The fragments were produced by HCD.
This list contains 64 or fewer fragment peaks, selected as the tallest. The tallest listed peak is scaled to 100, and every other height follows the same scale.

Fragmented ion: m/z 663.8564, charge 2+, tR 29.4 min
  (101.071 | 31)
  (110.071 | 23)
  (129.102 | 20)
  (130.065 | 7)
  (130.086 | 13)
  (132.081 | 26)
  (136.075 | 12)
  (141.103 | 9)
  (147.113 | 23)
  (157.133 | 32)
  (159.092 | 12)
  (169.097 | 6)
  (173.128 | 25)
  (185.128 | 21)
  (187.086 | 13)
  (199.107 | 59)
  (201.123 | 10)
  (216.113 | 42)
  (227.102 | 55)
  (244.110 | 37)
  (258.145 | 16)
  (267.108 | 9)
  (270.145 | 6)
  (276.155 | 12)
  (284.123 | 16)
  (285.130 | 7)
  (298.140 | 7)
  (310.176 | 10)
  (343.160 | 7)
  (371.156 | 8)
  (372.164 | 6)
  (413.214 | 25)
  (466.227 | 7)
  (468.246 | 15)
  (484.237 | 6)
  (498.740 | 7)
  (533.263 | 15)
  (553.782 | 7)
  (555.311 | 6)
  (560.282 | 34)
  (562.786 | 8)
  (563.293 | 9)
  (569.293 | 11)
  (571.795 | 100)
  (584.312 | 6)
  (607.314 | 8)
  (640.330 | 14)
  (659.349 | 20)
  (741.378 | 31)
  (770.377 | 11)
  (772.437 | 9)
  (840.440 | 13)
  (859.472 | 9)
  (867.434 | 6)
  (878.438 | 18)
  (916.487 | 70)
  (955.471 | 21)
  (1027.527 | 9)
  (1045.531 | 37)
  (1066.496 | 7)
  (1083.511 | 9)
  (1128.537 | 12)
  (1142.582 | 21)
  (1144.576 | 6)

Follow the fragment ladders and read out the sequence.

Taking the precursor at m/z 663.8564 with its charge of 2+, we get a neutral mass of 1325.698 Da.

From the C-terminus, the y series, with water plus one proton (19.018) as its origin:
y1 147.113: +128.095 = K
y2 276.155: +129.042 = E
y3 413.214: +137.059 = H
y4 560.282: +147.068 = F
y5 659.349: +99.067 = V
y6 772.437: +113.088 = L/I
y7 859.472: +87.035 = S
y8 916.487: +57.015 = G
y9 1045.531: +129.044 = E
y10 1142.582: +97.051 = P
MH+ - last y ion: 184.12 = a gap that could be A + L/I

b series read N-terminus first; origin at a proton (1.007):
b2 185.128: +184.121 = a gap that could be A + L/I
b? 468.246: +283.118 = a gap that could be P + W

Together the steps give <184.121>PEGSLVFHEK, with each open stretch written as its mass. L = Leu or Ile.

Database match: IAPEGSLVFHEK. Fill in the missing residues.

IA weighs 184.121, for the gap of 184.121.
Peptide mass: 1325.698 Da (calculated).

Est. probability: 99%
Annotation: [(110.071, "H immonium"), (129.102, "y1-H2O"), (130.086, "y1-NH3"), (141.103, "internal AP-CO"), (147.113, "y1"), (157.133, "a2"), (169.097, "internal AP"), (173.128, "internal SL-CO"), (185.128, "b2"), (199.107, "internal PE-CO"), (201.123, "internal SL"), (227.102, "internal PE"), (258.145, "y2-H2O"), (267.108, "internal HE"), (276.155, "y2"), (284.123, "internal PEG"), (298.140, "internal APE"), (371.156, "internal PEGS"), (413.214, "y3"), (468.246, "b5"), (484.237, "internal PEGSL"), (560.282, "y4"), (562.786, "y10-H2O^2+"), (571.795, "y10^2+"), (607.314, "y11^2+"), (659.349, "y5"), (772.437, "y6"), (859.472, "y7"), (916.487, "y8"), (1027.527, "y9-H2O"), (1045.531, "y9"), (1142.582, "y10")]